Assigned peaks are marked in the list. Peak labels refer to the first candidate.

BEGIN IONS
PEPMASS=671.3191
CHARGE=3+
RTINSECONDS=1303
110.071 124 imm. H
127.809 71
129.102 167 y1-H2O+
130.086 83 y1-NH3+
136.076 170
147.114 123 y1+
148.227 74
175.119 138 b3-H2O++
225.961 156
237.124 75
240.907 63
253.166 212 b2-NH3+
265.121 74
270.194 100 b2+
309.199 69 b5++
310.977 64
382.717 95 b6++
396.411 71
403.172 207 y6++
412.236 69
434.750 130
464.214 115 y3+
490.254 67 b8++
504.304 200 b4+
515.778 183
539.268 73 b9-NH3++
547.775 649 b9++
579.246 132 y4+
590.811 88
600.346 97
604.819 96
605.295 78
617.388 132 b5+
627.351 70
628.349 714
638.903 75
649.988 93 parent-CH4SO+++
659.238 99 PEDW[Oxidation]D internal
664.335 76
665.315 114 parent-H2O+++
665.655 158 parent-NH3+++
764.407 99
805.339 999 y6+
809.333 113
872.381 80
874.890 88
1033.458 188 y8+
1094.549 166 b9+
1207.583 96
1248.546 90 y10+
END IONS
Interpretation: LRPHLM[Oxidation]SQDIPEDW[Oxidation]DK
Confidence: 0.40
Other possibilities: anything else - 0.60
Measured neutral mass: 2010.935 Da

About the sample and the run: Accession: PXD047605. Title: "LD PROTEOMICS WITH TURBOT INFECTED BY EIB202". Sample from Scophthalmus maximus. Turbot were injected intraperitoneally with PBS, live Edwardsiella piscicida EIB202, or inactivated EIB202 to test how immune stimulation changes the liver lipid droplet proteome. Liver lipid droplets were isolated 48 hours after injection and analysed by label-free quantitative proteomics. The sample: material: liver lipid droplets; time: 48 hours post-injection; treatment: PBS injection (control). The proteins had been digested by trypsin. Spectra from Q Exactive HF, fragmentation method HCD.